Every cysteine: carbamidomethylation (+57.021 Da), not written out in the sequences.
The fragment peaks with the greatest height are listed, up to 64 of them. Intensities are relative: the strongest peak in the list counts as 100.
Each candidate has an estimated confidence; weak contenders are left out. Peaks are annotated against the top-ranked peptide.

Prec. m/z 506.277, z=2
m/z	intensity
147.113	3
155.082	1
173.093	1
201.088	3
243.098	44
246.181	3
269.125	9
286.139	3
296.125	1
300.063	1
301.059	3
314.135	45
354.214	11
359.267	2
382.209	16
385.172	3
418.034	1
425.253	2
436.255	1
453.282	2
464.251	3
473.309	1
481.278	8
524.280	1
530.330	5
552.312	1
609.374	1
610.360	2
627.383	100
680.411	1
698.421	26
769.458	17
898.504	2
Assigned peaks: y1 = 147.113, internal PG = 155.082, internal EA-CO = 173.093, internal EA = 201.088, b2 = 243.098, y2 = 246.181, internal PGN = 269.125, a3 = 286.139, b3-H2O = 296.125, b3 = 314.135, y3 = 359.267, internal PGNI = 382.209, b4 = 385.172, y4 = 473.309, internal PGNIV = 481.278, y5 = 530.330, y6-NH3 = 610.360, y6 = 627.383, y7 = 698.421, y8 = 769.458, y9 = 898.504
Top candidate: (+42.01)-AEAAPGNIVK (secure, 99%)
Molecular formula: C44H74N12O15
Monoisotopic mass: 1010.5397 Da
Matched intensity: 91%
Cleavages seen: 9 of 9
Residues whose order the peaks leave open: none

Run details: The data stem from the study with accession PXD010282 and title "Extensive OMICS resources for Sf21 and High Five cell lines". Organisms in this study: Spodoptera frugiperda and Trichoplusia ni. Proteins were subjected to digestion with trypsin. Where isotope peaks gave a fragment's charge, it was converted to its singly charged m/z.